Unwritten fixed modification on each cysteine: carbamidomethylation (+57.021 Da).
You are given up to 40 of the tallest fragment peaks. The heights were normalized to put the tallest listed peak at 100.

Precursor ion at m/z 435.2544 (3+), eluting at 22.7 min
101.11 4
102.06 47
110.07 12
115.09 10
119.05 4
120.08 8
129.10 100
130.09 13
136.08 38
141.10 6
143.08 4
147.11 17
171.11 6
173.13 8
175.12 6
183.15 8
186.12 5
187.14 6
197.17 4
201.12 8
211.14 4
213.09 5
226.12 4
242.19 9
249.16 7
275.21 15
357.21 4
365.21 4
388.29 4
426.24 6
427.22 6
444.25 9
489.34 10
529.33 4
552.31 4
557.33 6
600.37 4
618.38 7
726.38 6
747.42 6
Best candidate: KVESLEETLKK
P(correct): 99%
PTMs: none; Formula: C57H102N14O20; Monoisotopic mass: 1302.7395 Da; Error: +1.4 ppm; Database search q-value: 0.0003; Organism: Equus caballus; Neutral mass: 1302.741 Da
Peak identities:
101.11 4 a1
102.06 47 imm E
110.07 12 none
115.09 10 none
119.05 4 none
120.08 8 none
129.10 100 y1-H2O
130.09 13 y1-NH3
136.08 38 none
141.10 6 none
143.08 4 none
147.11 17 y1
171.11 6 none
173.13 8 none
175.12 6 none
183.15 8 none
186.12 5 none
187.14 6 none
197.17 4 none
201.12 8 none
211.14 4 b2-NH3
213.09 5 none
226.12 4 none
242.19 9 none
249.16 7 none
275.21 15 y2
357.21 4 b3
365.21 4 y6-H2O++
388.29 4 y3
426.24 6 b4-H2O
427.22 6 b4-NH3
444.25 9 b4
489.34 10 y4
529.33 4 a5
552.31 4 none
557.33 6 b5
600.37 4 y5-H2O
618.38 7 y5
726.38 6 none
747.42 6 y6

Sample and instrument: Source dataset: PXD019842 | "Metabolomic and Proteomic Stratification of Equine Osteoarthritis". Sample species: Equus caballus. Sample conditions: material: synovial fluid; extract: native (no depletion). The proteins underwent trypsin digestion. Acquisition was done on Q Exactive.